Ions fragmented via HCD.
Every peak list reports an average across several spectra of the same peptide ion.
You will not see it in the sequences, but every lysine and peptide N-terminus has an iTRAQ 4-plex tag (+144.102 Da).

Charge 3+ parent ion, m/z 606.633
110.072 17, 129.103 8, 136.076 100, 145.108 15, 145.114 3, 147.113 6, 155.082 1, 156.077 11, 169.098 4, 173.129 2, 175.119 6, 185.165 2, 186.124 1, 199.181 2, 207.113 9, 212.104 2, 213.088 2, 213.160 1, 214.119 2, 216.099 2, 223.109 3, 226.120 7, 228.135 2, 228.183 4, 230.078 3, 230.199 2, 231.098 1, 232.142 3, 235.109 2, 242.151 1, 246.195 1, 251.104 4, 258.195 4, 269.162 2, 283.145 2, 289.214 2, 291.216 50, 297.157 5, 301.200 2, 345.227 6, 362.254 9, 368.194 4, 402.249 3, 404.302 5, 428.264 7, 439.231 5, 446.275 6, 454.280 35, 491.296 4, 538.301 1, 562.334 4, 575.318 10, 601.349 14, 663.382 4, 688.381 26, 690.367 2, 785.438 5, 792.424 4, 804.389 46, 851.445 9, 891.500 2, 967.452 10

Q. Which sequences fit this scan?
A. SLTENDYYSFYK
Confidence in the match: almost certain, 99%
Other possibilities: none in contention

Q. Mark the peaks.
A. y1 (291.22), y2 (454.28), y3 (601.35), y4 (688.38), y5 (851.45), b1 (232.14), b2 (345.23), b3 (446.28), b4 (575.32), b6 (804.39), b7 (967.45), b3-H2O (428.26), internal-SF-CO (207.11), internal-TE-H2O (213.09), internal-YS-CO (223.11), internal-ND (230.08), internal-TE (231.10), internal-SF (235.11), internal-YS (251.10), Imm-Y (136.08), whole tag (145.11)

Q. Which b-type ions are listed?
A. b1, b2, b3, b4, b6 and b7.

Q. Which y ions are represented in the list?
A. y1, y2, y3, y4 and y5.

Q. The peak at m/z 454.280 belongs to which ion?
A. The signal at m/z 454.280 is annotated y2: the last 2 residues (YK), charge 1+.